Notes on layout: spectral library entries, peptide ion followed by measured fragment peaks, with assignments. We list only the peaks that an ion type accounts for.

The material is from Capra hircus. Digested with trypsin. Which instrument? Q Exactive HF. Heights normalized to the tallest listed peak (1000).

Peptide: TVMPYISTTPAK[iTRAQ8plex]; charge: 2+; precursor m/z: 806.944
261.123 | 1000 "internal PY" / 233.128 | 870 "internal PY-CO" / 619.402 | 863 "y3" / 173.128 | 657 "a2"
201.124 | 608 "b2" / 451.313 | 361 "y1" / 908.528 | 314 "y6" / 392.163 | 288 "internal MPY"
136.076 | 258 "imm(Y)" / 374.206 | 181 "internal PYI" / 720.453 | 179 "y4" / 104.053 | 159 "imm(M)"
821.502 | 95 "y5" / 1021.611 | 95 "y7" / 522.350 | 86 "y2" / 461.235 | 56 "internal PYIS"
229.101 | 50 "internal MP"
Match probability: 0.99